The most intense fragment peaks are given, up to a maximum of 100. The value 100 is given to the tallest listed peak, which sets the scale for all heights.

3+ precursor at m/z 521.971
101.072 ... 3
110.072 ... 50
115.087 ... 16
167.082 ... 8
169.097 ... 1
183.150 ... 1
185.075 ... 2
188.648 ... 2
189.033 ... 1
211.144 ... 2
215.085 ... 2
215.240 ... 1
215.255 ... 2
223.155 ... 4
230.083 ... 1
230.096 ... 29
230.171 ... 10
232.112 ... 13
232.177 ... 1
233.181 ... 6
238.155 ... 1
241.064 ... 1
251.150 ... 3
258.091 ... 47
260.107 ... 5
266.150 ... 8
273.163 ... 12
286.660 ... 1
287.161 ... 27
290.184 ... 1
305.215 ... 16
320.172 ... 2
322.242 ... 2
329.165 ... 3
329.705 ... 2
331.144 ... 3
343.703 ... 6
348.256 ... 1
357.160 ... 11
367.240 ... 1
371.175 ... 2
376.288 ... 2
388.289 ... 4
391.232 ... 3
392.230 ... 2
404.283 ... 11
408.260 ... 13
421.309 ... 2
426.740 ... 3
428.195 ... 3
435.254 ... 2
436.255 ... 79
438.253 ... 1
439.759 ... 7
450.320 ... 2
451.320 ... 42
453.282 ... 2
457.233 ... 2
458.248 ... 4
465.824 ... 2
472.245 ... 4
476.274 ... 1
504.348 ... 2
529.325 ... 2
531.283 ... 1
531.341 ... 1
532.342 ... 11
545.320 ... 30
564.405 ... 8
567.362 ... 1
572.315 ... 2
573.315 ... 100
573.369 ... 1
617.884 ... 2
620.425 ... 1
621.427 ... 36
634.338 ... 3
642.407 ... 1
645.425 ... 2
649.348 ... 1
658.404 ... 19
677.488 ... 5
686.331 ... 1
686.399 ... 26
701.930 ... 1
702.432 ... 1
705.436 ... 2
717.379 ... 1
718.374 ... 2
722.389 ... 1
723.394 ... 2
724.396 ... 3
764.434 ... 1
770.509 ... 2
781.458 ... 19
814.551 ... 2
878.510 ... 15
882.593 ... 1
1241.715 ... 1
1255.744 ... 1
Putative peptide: [TMTpro]-MHLPC[Carbamidomethyl]VAK[TMTpro], probability 99%
Mods: a TMTpro tag on the N-terminus, carbamidomethylation on C5 and a TMTpro tag on K8; Backbone bonds with an ion: 6 of 7; Protein match: Non-structural maintenance of chromosomes element 1 homolog (NSMCE1, Q8WV22); Protein positions: 211-218; Taxon: Homo sapiens; Observed mass: 1562.891 Da; Residues whose order the peaks leave open: V6-A7
Labelled peaks: y1 451.320, y3 621.427, y4 781.458, y4++ 391.232, y5 878.510, y5++ 439.759, b1 436.255, b2 573.315, b2++ 287.161, b3 686.399, b3++ 343.703, b4++ 392.230, b5++ 472.245, y2-H2O 504.348, y4-NH3 764.434, a1 408.260, a2 545.320, a3 658.404, internal-LP-CO 183.150, internal-LP 211.144, internal-HL-CO 223.155, internal-PC[Carbamidomethyl]-CO 230.096, internal-C[Carbamidomethyl]V-CO 232.112, internal-HL 251.150, internal-PC[Carbamidomethyl] 258.091, internal-C[Carbamidomethyl]V 260.107, internal-C[Carbamidomethyl]VA 331.144, internal-PC[Carbamidomethyl]V 357.160, internal-LPC[Carbamidomethyl] 371.175, internal-PC[Carbamidomethyl]VA 428.195, immonium H 110.072, tag ion 305.215

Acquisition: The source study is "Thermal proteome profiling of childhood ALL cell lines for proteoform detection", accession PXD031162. Sample from Homo sapiens. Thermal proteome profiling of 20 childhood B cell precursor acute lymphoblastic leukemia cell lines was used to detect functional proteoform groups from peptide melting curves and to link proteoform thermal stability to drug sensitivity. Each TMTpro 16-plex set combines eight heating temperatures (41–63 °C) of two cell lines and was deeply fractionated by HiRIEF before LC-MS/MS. Sample conditions: material: cells; health: childhood B cell precursor acute lymphoblastic leukemia; extract: soluble protein after heat treatment; fraction: 57. Digest: trypsin. The instrument in this experiment was Q Exactive HF; ions were fragmented by HCD.